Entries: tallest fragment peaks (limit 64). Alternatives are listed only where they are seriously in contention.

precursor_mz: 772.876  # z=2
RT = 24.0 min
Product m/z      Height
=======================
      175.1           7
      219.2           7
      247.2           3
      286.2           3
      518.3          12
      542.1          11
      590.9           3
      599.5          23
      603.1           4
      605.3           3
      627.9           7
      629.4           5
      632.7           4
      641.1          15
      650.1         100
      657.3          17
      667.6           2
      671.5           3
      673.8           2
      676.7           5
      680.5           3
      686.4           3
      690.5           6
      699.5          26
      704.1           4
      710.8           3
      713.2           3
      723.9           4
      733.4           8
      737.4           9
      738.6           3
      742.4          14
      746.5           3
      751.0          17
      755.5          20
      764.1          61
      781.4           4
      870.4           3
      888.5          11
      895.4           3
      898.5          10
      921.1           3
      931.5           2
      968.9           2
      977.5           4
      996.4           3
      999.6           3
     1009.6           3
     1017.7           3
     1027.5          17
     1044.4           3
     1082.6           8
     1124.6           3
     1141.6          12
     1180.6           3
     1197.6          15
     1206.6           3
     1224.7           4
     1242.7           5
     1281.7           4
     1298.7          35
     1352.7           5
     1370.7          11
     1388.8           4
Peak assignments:
175.1: y(1) +R
518.3: y(4) +NTQ
888.5: y(7) +IQE
1082.6: y(8) +H[+57.0215]
542.1: y(8) 2+
1197.6: y(9) +D
599.5: y(9) 2+
1298.7: y(10) +T
650.1: y(10) 2+
699.5: y(11) 2+ +V
247.2: b(2) +FV
657.3: b(5) +TDH[+57.0215]
898.5: b(7) +IQ
1027.5: b(8) +E
1141.6: b(9) +N
1242.7: b(10) +T
1370.7: b(11) +Q
286.2: y(2)-NH3
1180.6: y(9)-NH3
641.1: y(10)-H2O 2+
1009.6: b(8)-H2O
1124.6: b(9)-NH3
1224.7: b(10)-H2O
1352.7: b(11)-H2O
219.2: a(2)
742.4: a(6)
999.6: a(8)
764.1: p-H2O 2+
Possible sequences:
  FVTDH[+57.0215]IQENTQR (90%)
Modifications: carbamidomethylation on H5
Elemental formula: C65H101N21O23
Calculated monoisotopic mass: 1543.7379 Da
Bond coverage: 10 of 11

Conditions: Sample conditions: run type: fraction series; organism: Candidatus Nanohaloarchaeum antarcticus with Halorubrum lacusprofundi (enrichment co-culture); material: cells (whole cell protein extract); extract: SDS-PAGE gel slice, in-gel trypsin digest; fraction: gel slice below 52 kDa. Protease used: trypsin. Instrument | Orbitrap Fusion Lumos. Fragment masses are of low resolution, good to about 0.5 m/z.